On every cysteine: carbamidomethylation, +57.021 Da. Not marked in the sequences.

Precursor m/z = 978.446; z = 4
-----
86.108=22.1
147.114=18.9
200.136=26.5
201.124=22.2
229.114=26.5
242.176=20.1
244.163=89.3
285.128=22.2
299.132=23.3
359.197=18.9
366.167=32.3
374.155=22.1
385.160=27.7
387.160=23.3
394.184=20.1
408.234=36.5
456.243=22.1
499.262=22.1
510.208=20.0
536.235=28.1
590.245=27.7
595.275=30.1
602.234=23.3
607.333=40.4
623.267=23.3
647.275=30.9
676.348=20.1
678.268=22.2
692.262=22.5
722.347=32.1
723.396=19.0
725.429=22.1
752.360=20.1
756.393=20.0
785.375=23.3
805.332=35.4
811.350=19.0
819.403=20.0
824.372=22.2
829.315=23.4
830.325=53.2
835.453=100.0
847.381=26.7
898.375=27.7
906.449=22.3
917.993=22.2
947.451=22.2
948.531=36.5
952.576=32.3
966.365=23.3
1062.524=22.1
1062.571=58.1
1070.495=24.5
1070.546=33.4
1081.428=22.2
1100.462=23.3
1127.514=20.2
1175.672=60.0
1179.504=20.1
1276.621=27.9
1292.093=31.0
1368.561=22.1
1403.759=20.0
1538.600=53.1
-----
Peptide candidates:
1) MNDTTEHHGSNSLNAPSPSNSQSNDLLNLLDSLYPK, probability 90%
Modifications: none
Calculated monoisotopic mass: 3909.8075 Da
Bonds covered: 13 of 35
Neutral mass: 3909.755 Da
Stretches of unproven order: M1-E6, G9-N14, P16-N24, D25-L26, L30-D31, S32-Y34
Fragment matches: 147.11 is y(1), 244.16 is y(2), 299.13 is internal-PSN, 456.24 is internal-NDLL, 607.33 is y(5), 692.26 is b(6), 805.33 is b(15)^2+, 829.32 is b(7), 835.45 is y(7), 948.53 is y(8), 966.37 is b(8), 1062.57 is y(9), 1081.43 is b(21)-NH3^2+, 1175.67 is y(10), 1368.56 is b(26)^2+, 1403.76 is y(12), 1538.60 is b(14)

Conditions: Sample details: organism: Helicobacter pylori. The protease used was trypsin.